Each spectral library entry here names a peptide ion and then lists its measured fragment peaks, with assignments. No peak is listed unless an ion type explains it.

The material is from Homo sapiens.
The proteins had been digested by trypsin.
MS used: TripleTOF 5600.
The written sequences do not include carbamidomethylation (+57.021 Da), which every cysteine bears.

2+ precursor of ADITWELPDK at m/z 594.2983
888.448, 1.00 y7
359.191, 0.97 y3
787.407, 0.60 y6
472.277, 0.57 y4
86.099, 0.51 imm(L/I)
341.185, 0.36 y3-H2O
288.137, 0.35 internal TW
262.142, 0.29 y2
1001.523, 0.28 y8
187.143, 0.24 internal IT-CO
401.211, 0.24 b4
215.141, 0.22 internal IT
147.115, 0.16 y1
316.130, 0.16 internal WE
584.282, 0.11 y5-NH3
130.086, 0.11 y1-NH3
159.074, 0.11 a2
454.266, 0.11 y4-H2O
716.339, 0.11 b6
1116.539, 0.08 y9
P(correct): 99%

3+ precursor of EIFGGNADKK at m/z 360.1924
418.721, 1.00 y8 2+
345.186, 0.58 y7 2+
120.081, 0.30 imm(F)
689.349, 0.23 y7
215.140, 0.15 a2
275.208, 0.15 y2
632.336, 0.09 y6
354.187, 0.09 prec-H2O 3+
225.127, 0.08 b2-H2O
372.195, 0.06 b3-H2O
86.097, 0.06 imm(L/I)
316.673, 0.06 y6 2+
461.265, 0.05 y4
243.130, 0.03 b2
390.238, 0.03 y3
575.325, 0.03 y5
147.113, 0.03 y1
P(correct): 99%

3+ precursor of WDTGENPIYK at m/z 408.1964
310.178, 1.00 y2
520.313, 0.97 y4
260.664, 0.48 y4 2+
159.093, 0.34 imm(W)
423.253, 0.32 y3
460.181, 0.23 b4
589.229, 0.21 b5
147.115, 0.20 y1
302.115, 0.19 b2
87.057, 0.17 imm(N)
129.104, 0.17 y1-H2O
84.046, 0.16 imm(E-H2O)
136.079, 0.16 imm(Y)
288.122, 0.15 internal TGE
84.082, 0.14 imm(K-NH3)
442.173, 0.13 b4-H2O
634.351, 0.13 y5
86.099, 0.12 imm(L/I)
820.422, 0.10 y7
402.519, 0.09 prec-NH3 3+
374.208, 0.09 internal PIY
P(correct): 99%